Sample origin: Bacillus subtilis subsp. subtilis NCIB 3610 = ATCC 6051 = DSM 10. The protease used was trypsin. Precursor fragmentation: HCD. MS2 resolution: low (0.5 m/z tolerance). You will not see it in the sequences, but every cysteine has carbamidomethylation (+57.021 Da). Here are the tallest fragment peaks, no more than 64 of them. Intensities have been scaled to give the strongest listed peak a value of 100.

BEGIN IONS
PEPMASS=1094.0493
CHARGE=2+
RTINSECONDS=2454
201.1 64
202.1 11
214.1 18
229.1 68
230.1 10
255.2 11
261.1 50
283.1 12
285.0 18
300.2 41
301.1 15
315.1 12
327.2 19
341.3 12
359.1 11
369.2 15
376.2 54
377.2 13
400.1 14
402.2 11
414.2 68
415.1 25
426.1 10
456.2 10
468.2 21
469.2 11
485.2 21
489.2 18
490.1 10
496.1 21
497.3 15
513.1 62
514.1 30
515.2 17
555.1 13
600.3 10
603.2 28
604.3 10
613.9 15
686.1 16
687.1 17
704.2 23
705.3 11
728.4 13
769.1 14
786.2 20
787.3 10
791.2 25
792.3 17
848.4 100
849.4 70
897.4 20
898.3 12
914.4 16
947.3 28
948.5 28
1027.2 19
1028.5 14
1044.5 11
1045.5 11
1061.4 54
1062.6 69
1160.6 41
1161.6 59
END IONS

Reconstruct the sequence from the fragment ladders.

The precursor ion (m/z 1094.0493, charge 2+) has a neutral mass of 2186.084 Da.

y ladder as read from the C-terminus, with water plus a proton (19.018) as the base:
y2 261.1: +242.1 = a gap consistent with E + L/I, or K/Q + N
y3 376.2: +115.1 = D
y4 489.2: +113.0 = L/I
y5 603.2: +114.0 = N
y6 704.2: +101.0 = T
y7 791.2: +87.0 = S
y8 848.4: +57.2 = G
y9 947.3: +98.9 = V
y10 1061.4: +114.1 = N
y11 1160.6: +99.2 = V
Interval from the last y ion to the full peptide (MH+): 1026.5 = an unread stretch

Reading the b ions from the N-terminus, with a proton (1.007) as the start:
b2 229.1: +228.1 = a gap consistent with D + L/I, or E + V, or M + P, or N + N
b3 300.2: +71.1 = A
b4 414.2: +114.0 = N
b5 513.1: +98.9 = V
b6 600.3: +87.2 = S
b 786.2: +185.9 = a gap consistent with W, or A + D, or E + G, or S + V
b 914.4: +128.2 = K/Q

Between the cleavages of b 914.4 and y 1160.6, by the precursor mass: 113.1 = L/I

The steps fix {228.1}ANVS{185.9}(K/Q)LVNVGSTNLD{242.1}, where a mass stands for residues that they leave open. I and L are not distinguished.

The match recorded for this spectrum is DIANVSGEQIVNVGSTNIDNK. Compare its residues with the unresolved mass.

- DI: calculated 228.111, observed 228.1
- GE: calculated 186.064, observed 185.9
- NK: calculated 242.138, observed 242.1
Peptide mass: 2186.082 Da (calculated).

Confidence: 0.99
Fragment ions:
848.4 y8
849.4 y8+i
229.1 b2
414.2 b4
201.1 a2
513.1 b5
376.2 y3
1061.4 y10
261.1 y2
1160.6 y11
300.2 b3
603.2 y5
947.3 y9
415.1 b4+i
791.2 y7
704.2 y6
485.2 a5
496.1 b5-NH3
786.2 b8
897.4 b9-NH3
489.2 y4
914.4 b9
377.2 y3+i
898.3 b9-NH3+i
705.3 y6+i
1044.5 y10-NH3
359.1 y3-NH3
604.3 y5+i
787.3 b8+i
600.3 b6